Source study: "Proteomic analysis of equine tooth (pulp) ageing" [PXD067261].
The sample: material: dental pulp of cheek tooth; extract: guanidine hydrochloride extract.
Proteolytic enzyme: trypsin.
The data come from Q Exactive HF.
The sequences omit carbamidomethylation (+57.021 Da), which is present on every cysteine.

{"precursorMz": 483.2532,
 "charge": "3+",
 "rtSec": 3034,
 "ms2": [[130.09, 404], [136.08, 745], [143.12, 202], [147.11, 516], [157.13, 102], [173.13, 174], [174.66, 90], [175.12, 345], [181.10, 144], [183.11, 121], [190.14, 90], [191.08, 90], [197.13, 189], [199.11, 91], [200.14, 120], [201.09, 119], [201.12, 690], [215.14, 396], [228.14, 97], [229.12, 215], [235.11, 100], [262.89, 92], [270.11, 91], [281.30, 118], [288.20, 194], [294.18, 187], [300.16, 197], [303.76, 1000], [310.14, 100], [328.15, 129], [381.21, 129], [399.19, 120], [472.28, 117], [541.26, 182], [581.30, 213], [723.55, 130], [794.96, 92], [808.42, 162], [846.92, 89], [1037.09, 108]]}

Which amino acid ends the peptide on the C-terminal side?
K (lysine).

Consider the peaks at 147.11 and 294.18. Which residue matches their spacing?
Peak-to-peak difference 147.07; matches phenylalanine (F), residue mass 147.07.

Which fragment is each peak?
147.11 is y1 +K | 294.18 is y2 +F | 381.21 is y3 +S | 581.30 is y5 +EA | 808.42 is y8 +GAV | 199.11 is b2 +PT | 328.15 is b3 +E | 399.19 is b4 +A | 541.26 is b6 +AA | 130.09 is y1-NH3 | 181.10 is b2-H2O | 310.14 is b3-H2O | 300.16 is a3 | 228.14 is internal AVG

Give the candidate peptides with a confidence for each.
- PTEAAAVGAVEASFK [0.99]

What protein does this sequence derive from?
Pyruvate kinase (PKM, A0A3Q2I196), residues 474 to 488.

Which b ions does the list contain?
b2, b3, b4 and b6.

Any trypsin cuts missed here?
No missed sites.